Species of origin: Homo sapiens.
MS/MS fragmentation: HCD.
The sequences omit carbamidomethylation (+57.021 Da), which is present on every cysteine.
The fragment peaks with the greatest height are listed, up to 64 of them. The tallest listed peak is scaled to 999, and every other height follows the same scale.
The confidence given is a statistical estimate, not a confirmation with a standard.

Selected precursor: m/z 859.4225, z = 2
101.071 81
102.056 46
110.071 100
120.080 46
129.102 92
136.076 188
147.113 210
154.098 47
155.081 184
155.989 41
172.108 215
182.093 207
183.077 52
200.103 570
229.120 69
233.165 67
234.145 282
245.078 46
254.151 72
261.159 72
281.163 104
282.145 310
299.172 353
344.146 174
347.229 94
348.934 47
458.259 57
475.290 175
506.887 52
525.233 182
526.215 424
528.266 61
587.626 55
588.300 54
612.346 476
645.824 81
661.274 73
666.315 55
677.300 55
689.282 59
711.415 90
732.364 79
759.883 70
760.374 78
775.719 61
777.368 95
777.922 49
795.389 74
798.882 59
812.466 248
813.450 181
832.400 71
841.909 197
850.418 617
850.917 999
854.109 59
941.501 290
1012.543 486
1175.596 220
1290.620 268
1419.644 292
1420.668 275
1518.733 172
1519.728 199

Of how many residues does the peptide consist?
A total of 15 residues.

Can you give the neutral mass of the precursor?
The neutral mass is 1716.830 Da, from (m/z − 1.00728) × 2.

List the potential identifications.
QAVEDYAETVHQLSK
Confidence: high, 99%
Competing matches: none close

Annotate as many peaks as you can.
a1 101.071
imm(E) 102.056
imm(H) 110.071
y1-H2O 129.102
imm(Y) 136.076
y1 147.113
a2 172.108
b2-H2O 182.093
b2-NH3 183.077
b2 200.103
internal VE 229.120
y2 234.145
internal ED 245.078
b3-H2O 281.163
b3-NH3 282.145
b3 299.172
internal VED 344.146
y3 347.229
y4-NH3 458.259
y4 475.290
b5-H2O 525.233
b5-NH3 526.215
y10++ 588.300
y5 612.346
y11++ 645.824
b12-H2O++ 677.300
b6-NH3 689.282
y6 711.415
y13++ 759.883
b14-H2O++ 777.368
y14++ 795.389
y7 812.466
p-H2O++ 850.418
p-NH3++ 850.917
y8 941.501
y9 1012.543
y10 1175.596
y11 1290.620
y13 1518.733
y13 M+1 1519.728

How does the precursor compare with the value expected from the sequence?
theoretical_mz=859.4232; error=-0.8 ppm.